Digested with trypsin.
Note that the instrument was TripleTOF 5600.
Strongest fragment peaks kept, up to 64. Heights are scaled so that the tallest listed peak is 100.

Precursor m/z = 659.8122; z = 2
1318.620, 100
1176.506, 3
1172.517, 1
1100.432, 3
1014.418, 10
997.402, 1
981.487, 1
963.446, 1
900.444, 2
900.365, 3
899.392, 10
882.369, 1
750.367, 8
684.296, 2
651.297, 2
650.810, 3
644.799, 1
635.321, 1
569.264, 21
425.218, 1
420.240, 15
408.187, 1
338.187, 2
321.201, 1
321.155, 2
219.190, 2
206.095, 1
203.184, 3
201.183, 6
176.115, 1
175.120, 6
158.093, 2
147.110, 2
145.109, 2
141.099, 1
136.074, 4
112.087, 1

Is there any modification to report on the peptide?
Yes, the peptide has an iTRAQ 8-plex tag on the N-terminus.

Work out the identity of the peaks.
[(112.087, "immonium R-NH3"), (136.074, "immonium Y"), (158.093, "y1-NH3"), (175.120, "y1"), (321.155, "y2-NH3"), (338.187, "y2"), (408.187, "y3-NH3"), (420.240, "b1"), (425.218, "y3"), (569.264, "y5"), (635.321, "b3"), (650.810, "parent-H2O++"), (651.297, "parent-NH3++"), (684.296, "y6"), (750.367, "b4"), (882.369, "y8-NH3"), (899.392, "y8"), (963.446, "b7-H2O"), (1318.620, "parent")]

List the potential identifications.
[+304.2054]-DSQDGSSYR
Confidence: high